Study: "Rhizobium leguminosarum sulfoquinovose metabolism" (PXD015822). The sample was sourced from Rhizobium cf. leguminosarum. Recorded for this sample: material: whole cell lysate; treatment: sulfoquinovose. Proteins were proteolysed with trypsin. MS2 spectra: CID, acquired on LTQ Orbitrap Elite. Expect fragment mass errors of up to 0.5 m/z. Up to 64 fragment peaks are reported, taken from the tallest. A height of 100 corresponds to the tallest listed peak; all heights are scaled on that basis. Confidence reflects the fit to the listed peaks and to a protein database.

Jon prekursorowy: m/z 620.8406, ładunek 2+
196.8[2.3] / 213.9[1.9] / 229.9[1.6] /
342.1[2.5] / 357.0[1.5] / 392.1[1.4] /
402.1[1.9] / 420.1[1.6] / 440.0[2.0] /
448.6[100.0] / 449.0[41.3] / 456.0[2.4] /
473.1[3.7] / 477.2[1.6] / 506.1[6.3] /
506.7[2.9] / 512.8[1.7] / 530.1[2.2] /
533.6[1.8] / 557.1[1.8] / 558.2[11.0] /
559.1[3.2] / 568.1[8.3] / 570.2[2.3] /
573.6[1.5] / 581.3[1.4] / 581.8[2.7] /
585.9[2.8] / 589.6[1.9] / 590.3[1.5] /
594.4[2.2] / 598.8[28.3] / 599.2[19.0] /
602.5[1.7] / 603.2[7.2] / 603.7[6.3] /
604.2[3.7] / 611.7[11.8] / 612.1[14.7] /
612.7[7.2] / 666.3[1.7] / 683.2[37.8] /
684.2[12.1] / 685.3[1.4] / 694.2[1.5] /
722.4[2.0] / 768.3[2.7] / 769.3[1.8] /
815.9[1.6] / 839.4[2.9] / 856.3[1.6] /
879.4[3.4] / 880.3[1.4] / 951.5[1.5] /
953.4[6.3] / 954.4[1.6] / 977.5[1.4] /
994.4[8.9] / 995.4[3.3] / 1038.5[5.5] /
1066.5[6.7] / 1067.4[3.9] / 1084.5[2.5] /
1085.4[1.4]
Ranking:
1. TQDGRPIANIR (50%)
2. TQDGRPIANLR (50%)
Leucine and isoleucine cannot be told apart here.
Marked peaks for the leading candidate: 448.6 y8++ | 683.2 y6+ | 684.2 y6+ isotope | 611.7 parent-H2O++ | 558.2 b5+ | 994.4 y9-NH3+ | 1066.5 b10+ | 953.4 b9+ | 506.1 y9++ | 1038.5 a10+ | 1067.4 b10+ isotope | 473.1 y4+ | 879.4 y8-NH3+ | 995.4 y9-NH3+ isotope | 559.1 b5+ isotope | 768.3 b7+ | 342.1 y6++ | 570.2 y10++ | 530.1 a5+ | 954.4 b9+ isotope | 880.3 y8-NH3+ isotope